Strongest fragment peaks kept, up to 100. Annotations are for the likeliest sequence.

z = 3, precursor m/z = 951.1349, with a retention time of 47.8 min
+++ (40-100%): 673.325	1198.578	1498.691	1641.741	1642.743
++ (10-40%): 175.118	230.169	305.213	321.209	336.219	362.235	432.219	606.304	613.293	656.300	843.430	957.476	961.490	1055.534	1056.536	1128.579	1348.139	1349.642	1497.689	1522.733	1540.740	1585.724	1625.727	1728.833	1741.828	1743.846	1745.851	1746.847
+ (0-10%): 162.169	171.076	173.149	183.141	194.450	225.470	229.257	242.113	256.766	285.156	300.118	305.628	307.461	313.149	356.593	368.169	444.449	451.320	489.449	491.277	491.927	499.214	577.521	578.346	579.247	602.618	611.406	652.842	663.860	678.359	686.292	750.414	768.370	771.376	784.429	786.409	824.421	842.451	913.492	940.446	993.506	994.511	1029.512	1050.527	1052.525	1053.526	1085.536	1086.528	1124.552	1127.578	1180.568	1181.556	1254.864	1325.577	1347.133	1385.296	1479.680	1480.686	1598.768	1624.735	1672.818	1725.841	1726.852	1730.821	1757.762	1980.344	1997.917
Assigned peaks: 175.118 y1 | 242.113 internal-P[+15.9949]GA | 285.156 internal-NGL | 300.118 internal-P[+15.9949]GE | 305.213 whole tag | 313.149 internal-P[+15.9949]GAA | 362.235 b1 | 432.219 y4 | 491.277 b2 | 499.214 internal-P[+15.9949]GAAGE | 606.304 b3 | 656.300 y7-NH3 | 673.325 y7 | 786.409 y8 | 843.430 y9 | 940.446 y10-NH3 | 957.476 y10 | 1085.536 y12 | 1086.528 y20-NH3++ | 1180.568 y13-H2O | 1181.556 y13-NH3 | 1198.578 y13 | 1479.680 y16-H2O | 1480.686 y16-H2O 13C | 1497.689 y16 | 1498.691 y16 13C | 1641.741 y18
Top candidate: [+304.2071]-GEDGK[+304.2071]DGSP[+15.9949]GEP[+15.9949]GANGLP[+15.9949]GAAGER
Confidence: 70%

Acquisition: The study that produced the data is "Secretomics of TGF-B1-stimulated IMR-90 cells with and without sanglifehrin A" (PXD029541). The sample analysed here came from Homo sapiens. Sample conditions: strain: IMR-90; material: lung fibroblast culture supernatant (secretome); method: TMT multiplexed, Orbitrap Fusion Lumos; extract: tryptic peptides. Proteolysis was carried out with trypsin.